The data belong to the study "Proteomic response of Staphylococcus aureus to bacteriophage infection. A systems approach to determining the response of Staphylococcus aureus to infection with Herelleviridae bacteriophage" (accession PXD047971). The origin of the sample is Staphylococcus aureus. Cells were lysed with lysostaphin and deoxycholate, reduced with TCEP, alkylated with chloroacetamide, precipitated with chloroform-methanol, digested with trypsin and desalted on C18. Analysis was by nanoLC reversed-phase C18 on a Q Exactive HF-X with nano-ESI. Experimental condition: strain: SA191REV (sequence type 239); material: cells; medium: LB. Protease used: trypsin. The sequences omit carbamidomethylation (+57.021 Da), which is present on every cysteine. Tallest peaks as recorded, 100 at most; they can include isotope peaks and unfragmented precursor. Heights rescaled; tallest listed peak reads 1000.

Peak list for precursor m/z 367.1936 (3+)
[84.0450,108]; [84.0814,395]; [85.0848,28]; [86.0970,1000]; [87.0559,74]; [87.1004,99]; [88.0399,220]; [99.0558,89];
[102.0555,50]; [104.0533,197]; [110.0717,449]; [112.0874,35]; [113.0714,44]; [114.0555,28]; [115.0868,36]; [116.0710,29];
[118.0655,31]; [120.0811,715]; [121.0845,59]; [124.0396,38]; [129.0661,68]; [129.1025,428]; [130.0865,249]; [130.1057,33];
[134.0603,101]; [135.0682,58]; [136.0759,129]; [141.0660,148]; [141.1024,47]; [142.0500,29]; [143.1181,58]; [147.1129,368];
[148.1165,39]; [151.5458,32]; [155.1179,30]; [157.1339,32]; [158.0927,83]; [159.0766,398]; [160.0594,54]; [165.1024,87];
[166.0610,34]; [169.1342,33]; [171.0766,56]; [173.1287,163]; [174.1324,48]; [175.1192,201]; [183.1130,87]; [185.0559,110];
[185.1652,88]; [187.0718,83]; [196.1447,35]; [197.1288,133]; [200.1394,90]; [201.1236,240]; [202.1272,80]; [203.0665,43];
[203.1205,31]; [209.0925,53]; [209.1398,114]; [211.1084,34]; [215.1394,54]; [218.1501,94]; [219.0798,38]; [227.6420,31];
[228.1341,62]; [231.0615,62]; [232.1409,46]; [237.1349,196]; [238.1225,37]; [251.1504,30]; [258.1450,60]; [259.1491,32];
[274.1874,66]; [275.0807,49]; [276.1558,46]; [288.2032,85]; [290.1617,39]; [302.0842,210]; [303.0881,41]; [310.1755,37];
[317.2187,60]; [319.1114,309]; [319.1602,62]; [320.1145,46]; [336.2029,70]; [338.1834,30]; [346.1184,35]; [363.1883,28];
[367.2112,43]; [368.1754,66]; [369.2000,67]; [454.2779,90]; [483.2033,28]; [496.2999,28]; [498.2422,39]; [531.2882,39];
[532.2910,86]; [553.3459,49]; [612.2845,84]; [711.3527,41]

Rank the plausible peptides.
FQIVNEHGR - 0.98

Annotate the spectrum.
imm. E-H2O 84.0450
imm. L/I 86.0970
imm. N 87.0559
imm. L/I 13C 87.1004
imm. E 102.0555
imm. H 110.0717
imm. R-NH3 112.0874
imm. F 120.0811
imm. F 13C 121.0845
y1-NH3 158.0927
y1 175.1192
y2 232.1409
y3 369.2000
y4 498.2422
y5 612.2845
y6 711.3527

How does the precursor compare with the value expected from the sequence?
The m/z should be 367.1930 in theory, so the error is +1.8 ppm.